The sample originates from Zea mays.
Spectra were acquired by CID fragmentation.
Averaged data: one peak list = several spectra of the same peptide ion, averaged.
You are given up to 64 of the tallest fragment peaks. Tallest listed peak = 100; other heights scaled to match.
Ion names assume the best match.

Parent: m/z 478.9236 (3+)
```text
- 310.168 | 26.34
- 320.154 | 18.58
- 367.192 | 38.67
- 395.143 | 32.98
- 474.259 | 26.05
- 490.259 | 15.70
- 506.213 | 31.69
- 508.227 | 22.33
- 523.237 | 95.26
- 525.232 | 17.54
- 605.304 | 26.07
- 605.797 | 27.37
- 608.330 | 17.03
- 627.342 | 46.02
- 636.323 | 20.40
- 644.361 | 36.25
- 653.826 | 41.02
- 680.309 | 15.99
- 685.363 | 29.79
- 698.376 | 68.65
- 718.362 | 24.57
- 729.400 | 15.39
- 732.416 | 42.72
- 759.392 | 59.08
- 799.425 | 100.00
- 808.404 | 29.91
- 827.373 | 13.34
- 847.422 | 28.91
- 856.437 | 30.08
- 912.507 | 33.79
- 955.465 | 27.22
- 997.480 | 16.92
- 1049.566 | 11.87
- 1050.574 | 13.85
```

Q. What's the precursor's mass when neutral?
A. Using (m/z − 1.00728) × 3, the mass is 1433.749 Da.

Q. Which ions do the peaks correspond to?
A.
- y7, 799.43
- b4, 523.24
- y6, 698.38
- y5, 627.34
- y11^2, 653.83
- y3, 367.19
- y8, 912.51
- int PC(+57.02)H, 395.14
- b4-NH3, 506.21
- b7, 808.40
- y10^2 M+1, 605.80
- b8, 955.47
- y2, 310.17
- y10^2, 605.30
- int PC(+57.02)HL, 508.23
- b5, 636.32
- int TAF, 320.15
- a5, 608.33
- int PC(+57.02)HLTA, 680.31
- y9 M+1, 1050.57
- y9, 1049.57

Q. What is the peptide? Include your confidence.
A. {"KPC(+57.02)HLTAFLGYK": "confident, 99%"}

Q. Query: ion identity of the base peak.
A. The m/z 799.425 peak is y7, meaning the last 7 residues (TAFLGYK), charge 1+.

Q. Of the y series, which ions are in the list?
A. y2, y3, y5, y6, y7, y8, y9, y10 and y11.

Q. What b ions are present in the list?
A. b4, b5, b7 and b8.

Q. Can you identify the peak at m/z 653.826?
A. The signal at m/z 653.826 is annotated y11^2: the last 11 residues (PCHLTAFLGYK), charge 2+.